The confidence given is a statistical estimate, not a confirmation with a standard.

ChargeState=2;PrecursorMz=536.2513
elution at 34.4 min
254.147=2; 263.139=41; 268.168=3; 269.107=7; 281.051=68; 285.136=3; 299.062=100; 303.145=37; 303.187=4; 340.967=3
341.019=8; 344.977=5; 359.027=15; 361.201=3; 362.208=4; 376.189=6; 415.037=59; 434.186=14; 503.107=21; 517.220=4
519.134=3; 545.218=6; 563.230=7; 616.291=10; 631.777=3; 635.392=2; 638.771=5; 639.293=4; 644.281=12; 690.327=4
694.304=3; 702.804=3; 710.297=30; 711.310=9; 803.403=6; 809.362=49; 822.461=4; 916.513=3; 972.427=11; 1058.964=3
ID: VYVFEMHF (secure, 99%)
PTMs: none; Elemental formula: C53H70N10O12S; Monoisotopic mass: 1070.4895 Da; Share of listed intensity explained: 36%; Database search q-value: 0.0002; Protein match: histidine kinase (MXAN_0612, Q1DEP3); Neutral mass: 1070.488 Da; Termini: one end was not made by the enzyme
Ion assignments:
254.147=2 = ?; 263.139=41 = b2; 268.168=3 = ?; 269.107=7 = ?; 281.051=68 = ?; 285.136=3 = y2-H2O; 299.062=100 = ?; 303.145=37 = y2; 303.187=4 = ?; 340.967=3 = ?
341.019=8 = ?; 344.977=5 = ?; 359.027=15 = ?; 361.201=3 = ?; 362.208=4 = b3; 376.189=6 = internal VFE; 415.037=59 = ?; 434.186=14 = y3; 503.107=21 = ?; 517.220=4 = ?
519.134=3 = ?; 545.218=6 = y4-H2O; 563.230=7 = y4; 616.291=10 = ?; 631.777=3 = ?; 635.392=2 = ?; 638.771=5 = ?; 639.293=4 = ?; 644.281=12 = ?; 690.327=4 = ?
694.304=3 = ?; 702.804=3 = ?; 710.297=30 = y5; 711.310=9 = ?; 803.403=6 = ?; 809.362=49 = y6; 822.461=4 = ?; 916.513=3 = ?; 972.427=11 = y7; 1058.964=3 = ?

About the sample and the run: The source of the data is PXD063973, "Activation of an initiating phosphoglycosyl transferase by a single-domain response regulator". Species sampled: Myxococcus xanthus DK 1622. Experimental condition: strain: DK1622 background; material: cells. Protease: trypsin. Tandem mass spectra were obtained on Orbitrap Exploris 480 by means of HCD fragmentation.